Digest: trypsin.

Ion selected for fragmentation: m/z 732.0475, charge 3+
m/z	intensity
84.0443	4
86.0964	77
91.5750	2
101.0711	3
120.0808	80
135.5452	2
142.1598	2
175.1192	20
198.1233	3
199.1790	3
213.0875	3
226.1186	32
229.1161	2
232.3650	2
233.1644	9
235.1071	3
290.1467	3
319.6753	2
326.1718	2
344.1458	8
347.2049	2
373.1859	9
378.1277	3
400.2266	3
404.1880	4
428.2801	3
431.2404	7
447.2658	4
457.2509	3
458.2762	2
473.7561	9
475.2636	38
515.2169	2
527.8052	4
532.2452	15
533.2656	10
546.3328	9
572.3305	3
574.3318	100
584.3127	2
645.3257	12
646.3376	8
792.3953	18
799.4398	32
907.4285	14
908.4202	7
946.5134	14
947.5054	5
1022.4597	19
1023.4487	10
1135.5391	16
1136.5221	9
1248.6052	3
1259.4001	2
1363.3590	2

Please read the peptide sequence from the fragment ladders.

The uncharged mass of the precursor at m/z 732.0475 (3+) is 2193.121 Da.

y series | from C-terminus | start H2O + H+ (19.018):
y1 175.1192: +156.1014 = R
y2 290.1467: +115.0275 = D
y3 404.1880: +114.0413 = N
y4 532.2452: +128.0572 = Q
y5 645.3257: +113.0805 = L/I
y6 792.3953: +147.0696 = F
y7 907.4285: +115.0332 = D
y8 1022.4597: +115.0312 = D
y9 1135.5391: +113.0794 = L/I
y10 1248.6052: +113.0661 = L/I
End of the y ladder to MH+: 945.52 = a gap, not read here

From a start of one proton (1.007), the b ions read from the N-terminal end:
b2 347.2049: +346.1976 = a mass that would fit A + M, or T + T, after taking off the terminal +144.10
b3 475.2636: +128.0587 = Q
b4 574.3318: +99.0682 = V
b6 799.4398: +225.1080 = a mass that would fit P + Q
b7 946.5134: +147.0736 = F

These singly charged ions give only part of the sequence: (346.1976 Da)QV(225.1080 Da)FLLDDFLQNDR. Each L may be isoleucine.

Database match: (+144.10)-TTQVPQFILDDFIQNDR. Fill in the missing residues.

The gap of 346.1976 is (+144.10)-TT, calculated 346.197.
The gap of 225.1080 is PQ, calculated 225.111.
Total: 2193.119 Da calculated, 2193.121 Da from the precursor.

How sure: near certain, 99%
What each peak is: 175.1192 y1, 290.1467 y2, 404.1880 y3, 532.2452 y4, 645.3257 y5, 792.3953 y6, 907.4285 y7, 1022.4597 y8, 1135.5391 y9, 1248.6052 y10, 347.2049 b2, 475.2636 b3, 574.3318 b4, 799.4398 b6, 946.5134 b7, 515.2169 y4-NH3, 457.2509 b3-H2O, 447.2658 a3, 546.3328 a4, 198.1233 int PQ-CO, 226.1186 int PQ, 229.1161 int LD, 344.1458 int LDD, 373.1859 int PQF, 378.1277 int DDF, 84.0443 imm(Q-NH3), 86.0964 imm(L/I), 101.0711 imm(Q), 120.0808 imm(F)